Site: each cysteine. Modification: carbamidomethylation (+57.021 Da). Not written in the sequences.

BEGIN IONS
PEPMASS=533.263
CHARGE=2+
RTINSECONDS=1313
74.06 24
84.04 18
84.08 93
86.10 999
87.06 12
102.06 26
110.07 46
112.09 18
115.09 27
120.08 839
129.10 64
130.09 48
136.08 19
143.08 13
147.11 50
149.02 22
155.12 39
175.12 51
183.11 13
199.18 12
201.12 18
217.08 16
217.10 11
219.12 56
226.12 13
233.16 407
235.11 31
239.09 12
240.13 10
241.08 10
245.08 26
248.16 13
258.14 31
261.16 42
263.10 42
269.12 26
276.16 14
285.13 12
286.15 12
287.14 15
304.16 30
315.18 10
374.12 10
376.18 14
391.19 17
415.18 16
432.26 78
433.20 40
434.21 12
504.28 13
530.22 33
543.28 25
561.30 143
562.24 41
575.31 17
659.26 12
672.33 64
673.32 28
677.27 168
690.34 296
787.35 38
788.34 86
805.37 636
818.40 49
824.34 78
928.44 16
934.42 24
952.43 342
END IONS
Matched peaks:
E-H2O immonium: 84.04
K-NH3 immonium: 84.08
L/I immonium: 86.10
E immonium: 102.06
R-NH3 immonium: 112.09
F immonium: 120.08
y1-H2O: 129.10
y1-NH3: 130.09
y1: 147.11
int DE-CO: 217.08
a2: 233.16
int FD-CO: 235.11
int DE: 245.08
y2-H2O: 258.14
b2: 261.16
int FD: 263.10
y2: 276.16
int ER: 286.15
int DEE: 374.12
b3: 376.18
y3: 432.26
int DEER: 530.22
y4-H2O: 543.28
y4: 561.30
y5-H2O: 672.33
y5-NH3: 673.32
y5: 690.34
y6-H2O: 787.35
y6-NH3: 788.34
y6: 805.37
y7: 952.43
Potential peptides:
  LFDEEREK, 99%
Protein's organism: Schistosoma mansoni
Neutral mass: 1064.511 Da

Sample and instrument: The sample originates from Schistosoma mansoni. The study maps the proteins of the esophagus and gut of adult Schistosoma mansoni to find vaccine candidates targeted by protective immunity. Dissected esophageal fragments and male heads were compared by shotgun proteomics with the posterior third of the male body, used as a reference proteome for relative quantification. The sample: material: male posterior third (back end); time: adult, 45 days after mouse infection; sex: male. The sample was digested using trypsin.